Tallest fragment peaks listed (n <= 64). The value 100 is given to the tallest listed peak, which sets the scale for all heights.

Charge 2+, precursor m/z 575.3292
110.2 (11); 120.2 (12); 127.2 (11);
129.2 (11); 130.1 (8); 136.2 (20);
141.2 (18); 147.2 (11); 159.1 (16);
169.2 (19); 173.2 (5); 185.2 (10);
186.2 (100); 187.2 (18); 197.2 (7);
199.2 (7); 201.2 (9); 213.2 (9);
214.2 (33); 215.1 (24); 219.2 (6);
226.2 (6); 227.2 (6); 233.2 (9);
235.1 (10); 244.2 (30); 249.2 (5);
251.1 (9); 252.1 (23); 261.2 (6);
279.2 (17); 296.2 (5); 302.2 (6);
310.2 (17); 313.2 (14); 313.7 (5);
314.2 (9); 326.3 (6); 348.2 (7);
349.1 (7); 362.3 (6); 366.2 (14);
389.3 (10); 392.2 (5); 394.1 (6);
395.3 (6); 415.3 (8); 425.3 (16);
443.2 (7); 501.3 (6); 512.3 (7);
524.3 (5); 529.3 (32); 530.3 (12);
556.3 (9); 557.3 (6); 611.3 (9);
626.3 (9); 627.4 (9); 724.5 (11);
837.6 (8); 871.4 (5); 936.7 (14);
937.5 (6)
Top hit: NVVLLSVDYK (99%)
Mods: none | Molecular formula: C53H88N12O16 | Monoisotopic mass: 1148.6441 Da | Precursor mass error: -0.2 ppm | Share of listed intensity explained: 38% | Cleavages seen: 8 of 9 | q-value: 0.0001 | Protein match: Laminin subunit alpha (LOC412663, A0A7M7MR84) | Protein positions: 3582-3591 | Species: Apis mellifera | Precursor neutral mass: 1148.644 Da | Residues whose order the peaks leave open: N1-V2
Assigned peaks: a2 at 186.2; b2 at 214.2; immonium Y at 136.2; y2 at 310.2; y3 at 425.3; y8 at 936.7; b3 at 313.2; y1 at 147.2; y1-18 at 129.2; y6 at 724.5; b6 at 626.3; y5 at 611.3; y7 at 837.6; b2-17 at 197.2; y8 13C at 937.5; y4 at 524.3; b3-17 at 296.2

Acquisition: Sample origin: Apis mellifera. The proteins underwent trypsin digestion. The peptide ions were fragmented by HCD; the mass spectrometer was Orbitrap Exploris 240. Fragments were measured at unit resolution, so match them within 0.5 m/z.